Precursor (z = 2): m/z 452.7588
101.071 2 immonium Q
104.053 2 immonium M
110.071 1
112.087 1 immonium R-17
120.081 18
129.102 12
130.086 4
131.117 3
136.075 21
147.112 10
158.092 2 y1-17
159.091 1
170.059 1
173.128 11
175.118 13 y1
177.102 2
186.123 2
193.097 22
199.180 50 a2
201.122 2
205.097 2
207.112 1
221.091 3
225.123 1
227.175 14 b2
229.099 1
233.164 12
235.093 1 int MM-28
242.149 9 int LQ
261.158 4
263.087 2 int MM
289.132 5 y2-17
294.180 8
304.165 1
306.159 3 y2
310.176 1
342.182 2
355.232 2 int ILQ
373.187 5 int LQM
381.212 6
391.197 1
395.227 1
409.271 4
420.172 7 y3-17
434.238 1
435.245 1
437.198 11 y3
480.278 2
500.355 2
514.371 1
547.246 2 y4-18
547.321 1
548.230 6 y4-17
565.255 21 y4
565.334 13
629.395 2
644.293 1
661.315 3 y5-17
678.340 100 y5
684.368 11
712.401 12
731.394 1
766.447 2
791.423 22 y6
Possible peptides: {"IILQMMR": "99%"}
PTMs: none
Theoretical neutral mass: 903.5034 Da
Matched intensity: 57%
Backbone bonds with an ion: 6 of 6
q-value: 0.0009
From protein: Diacylglycerol kinase alpha (DGKA, P23743)
Residues: 138-144
Species: Homo sapiens
Observed mass: 903.503 Da
Order taken from the database: none

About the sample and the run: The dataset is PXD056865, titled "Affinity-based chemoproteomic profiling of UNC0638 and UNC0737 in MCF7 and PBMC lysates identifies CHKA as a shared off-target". The analysed material came from Homo sapiens. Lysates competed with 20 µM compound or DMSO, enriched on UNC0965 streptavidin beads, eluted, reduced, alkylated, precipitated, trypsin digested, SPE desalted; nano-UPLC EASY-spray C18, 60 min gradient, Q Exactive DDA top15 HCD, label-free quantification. Conditions of this sample: strain: peripheral blood mononuclear cells; material: whole cell lysate; extract: affinity pull-down on immobilised UNC0965 (biotinylated UNC0638). Cleaved with trypsin. For these measurements the instrument was Q Exactive. Fragment m/z values are singly charged equivalents where a charge could be assigned, and as recorded otherwise.